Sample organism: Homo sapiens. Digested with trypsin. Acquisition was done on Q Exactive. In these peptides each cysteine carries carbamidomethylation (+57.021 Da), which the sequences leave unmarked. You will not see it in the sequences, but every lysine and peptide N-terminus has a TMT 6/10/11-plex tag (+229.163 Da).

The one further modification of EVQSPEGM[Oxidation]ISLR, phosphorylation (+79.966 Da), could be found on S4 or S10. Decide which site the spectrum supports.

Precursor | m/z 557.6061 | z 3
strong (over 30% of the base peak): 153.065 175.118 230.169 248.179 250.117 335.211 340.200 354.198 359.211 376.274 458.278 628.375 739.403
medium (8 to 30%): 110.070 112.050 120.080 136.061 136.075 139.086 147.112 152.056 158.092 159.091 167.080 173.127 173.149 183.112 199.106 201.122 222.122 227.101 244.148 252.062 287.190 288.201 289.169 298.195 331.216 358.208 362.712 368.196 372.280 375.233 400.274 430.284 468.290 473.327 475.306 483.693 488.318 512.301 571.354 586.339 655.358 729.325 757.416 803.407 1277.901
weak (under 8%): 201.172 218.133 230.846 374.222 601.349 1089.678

The modified residue is S4: EVQS[Phospho]PEGM[Oxidation]ISLR. Localization to S4 is in line with y_3 at 375.233 and y_4 at 488.318; localization to S10 is not.

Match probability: 0.99
Marked peaks:
mz,ion
175.118,y_1 +R
288.201,y_2 +L
375.233,y_3 +S
488.318,y_4 +I
359.211,b_1 +E
458.278,b_2 +V
586.339,b_3 +Q
158.092,y_1-NH3
358.208,y_3-NH3
571.354,y_5-CH4SO
628.375,y_6-CH4SO
757.416,y_7-CH4SO
803.407,y_7-H2O
655.358,b_4-H3PO4
331.216,a_1
430.284,a_2
230.169,intact tag